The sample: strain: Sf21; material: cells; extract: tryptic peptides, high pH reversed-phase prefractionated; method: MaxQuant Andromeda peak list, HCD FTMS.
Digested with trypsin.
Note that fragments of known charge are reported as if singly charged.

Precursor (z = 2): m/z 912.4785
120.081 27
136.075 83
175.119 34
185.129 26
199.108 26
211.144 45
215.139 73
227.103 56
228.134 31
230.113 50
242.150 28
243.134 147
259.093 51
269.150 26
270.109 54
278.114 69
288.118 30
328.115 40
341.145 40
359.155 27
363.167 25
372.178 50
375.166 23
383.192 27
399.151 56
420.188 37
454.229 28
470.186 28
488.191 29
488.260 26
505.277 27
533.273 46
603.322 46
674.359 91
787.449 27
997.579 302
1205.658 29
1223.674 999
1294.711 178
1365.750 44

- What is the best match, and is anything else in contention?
  1. LEESAAPEPLIAAAAGTGR, 99%

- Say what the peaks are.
  175.12 [y1] | 185.13 [int IA] | 199.11 [int PE-28] | 211.14 [int PL] | 215.14 [a2] | 227.10 [int PE] | 230.11 [int SAA] | 243.13 [b2] | 259.09 [int EE] | 270.11 [int ESA-18] | 288.12 [int ESA] | 359.16 [int ESAA] | 372.18 [b3] | 603.32 [y7] | 674.36 [y8] | 787.45 [y9] | 997.58 [y11] | 1205.66 [y13-18] | 1223.67 [y13] | 1294.71 [y14] | 1365.75 [y15]

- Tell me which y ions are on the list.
  y1, y7, y8, y9, y11, y13, y14 and y15.

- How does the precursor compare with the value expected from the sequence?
  The deviation from the calculated m/z of 912.4785 is 0.0 ppm.

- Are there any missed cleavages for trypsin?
  No.

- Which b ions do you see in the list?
  b2 and b3.